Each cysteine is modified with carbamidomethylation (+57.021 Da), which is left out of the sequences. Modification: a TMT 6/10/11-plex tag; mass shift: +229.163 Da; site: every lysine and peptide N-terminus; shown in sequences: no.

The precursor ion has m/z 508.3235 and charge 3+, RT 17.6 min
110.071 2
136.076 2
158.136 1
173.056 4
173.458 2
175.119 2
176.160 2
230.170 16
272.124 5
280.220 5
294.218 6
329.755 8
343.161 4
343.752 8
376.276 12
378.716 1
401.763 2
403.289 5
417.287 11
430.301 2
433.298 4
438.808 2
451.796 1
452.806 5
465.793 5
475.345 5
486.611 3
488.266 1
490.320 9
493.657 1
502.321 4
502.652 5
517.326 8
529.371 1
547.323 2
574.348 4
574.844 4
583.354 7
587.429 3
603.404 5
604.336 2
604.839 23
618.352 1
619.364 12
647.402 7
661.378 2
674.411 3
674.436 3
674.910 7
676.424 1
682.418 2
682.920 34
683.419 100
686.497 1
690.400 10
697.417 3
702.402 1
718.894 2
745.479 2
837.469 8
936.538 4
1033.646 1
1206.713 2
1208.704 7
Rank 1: KVFAENK
Match confidence: 0.99
Next best: none close
Modifications: only the fixed ones; Formula: C62[13C]12H122N13[15N]3O17; Error: -0.1 ppm; Explained intensity: 30%; Cleavages seen: 6 of 6; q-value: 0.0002; Protein match: Anterior gradient protein 2 homolog (AGR2, O95994); Location: 89-95; Organism: Homo sapiens; Measured neutral mass: 1521.949 Da; Order taken from the database: none
Annotation: 230.170 is intact tag | 619.364 is y3 | 376.276 is y1 | 417.287 is b3++ | 690.400 is y4 | 490.320 is y2 | 517.326 is b5++ | 837.469 is y5 | 343.752 is b2++ | 294.218 is b1++ | 452.806 is b4++ | 502.652 is p-NH3+++ | 936.538 is y6 | 502.321 is p-H2O+++ | 574.348 is b6++ | 587.429 is b1 | 1033.646 is b5 | 686.497 is b2

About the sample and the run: The sample is from Homo sapiens. Experimental condition: material: sperm from semen; clinical group: normal. Enzyme used for proteolysis: trypsin. Acquired on Orbitrap Fusion with HCD.